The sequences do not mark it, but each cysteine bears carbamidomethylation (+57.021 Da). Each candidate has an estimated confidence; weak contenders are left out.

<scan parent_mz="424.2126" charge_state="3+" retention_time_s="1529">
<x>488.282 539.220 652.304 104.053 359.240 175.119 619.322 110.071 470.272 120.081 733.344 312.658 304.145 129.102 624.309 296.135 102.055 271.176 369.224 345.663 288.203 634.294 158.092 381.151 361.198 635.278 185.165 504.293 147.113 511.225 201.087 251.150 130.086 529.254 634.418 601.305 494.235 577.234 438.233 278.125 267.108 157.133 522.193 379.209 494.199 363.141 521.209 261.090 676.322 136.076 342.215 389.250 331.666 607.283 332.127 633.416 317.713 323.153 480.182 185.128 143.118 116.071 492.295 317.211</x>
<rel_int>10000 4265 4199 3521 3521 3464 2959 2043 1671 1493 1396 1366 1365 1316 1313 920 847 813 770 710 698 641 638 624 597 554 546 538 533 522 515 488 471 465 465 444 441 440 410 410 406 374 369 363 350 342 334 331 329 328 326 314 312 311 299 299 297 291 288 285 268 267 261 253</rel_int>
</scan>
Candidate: SAHENLMEAIR, 99%
Modified residues: none
Calculated mass: 1269.6136 Da
Bonds covered: 7 of 10
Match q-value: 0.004
Protein's organism: Homo sapiens
Precursor neutral mass: 1269.616 Da
Residues the ladder does not order: S1-H3, E4-N5
Fragment ions: Imm-E (102.055), Imm-M (104.053), Imm-H (110.071), internal AI-CO (157.133), y1-NH3 (158.092), y1 (175.119), internal AI (185.128), internal EA (201.087), internal ME (261.090), internal HE (267.108), y2-NH3 (271.176), b3-H2O (278.125), y2 (288.203), b3 (296.135), internal MEA (332.127), y3-NH3 (342.215), y3 (359.240), internal HEN-H2O (363.141), internal HEN (381.151), y4-H2O (470.272), y4 (488.282), internal HENL (494.235), a5 (511.225), b5-H2O (521.209), b5-NH3 (522.193), b5 (539.220), y5 (619.322), a6 (624.309), b6-H2O (634.294), b6-NH3 (635.278), b6 (652.304)

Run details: The origin of the sample is Homo sapiens. Protein cleavage by trypsin. MS/MS on Q Exactive, fragmentation by HCD.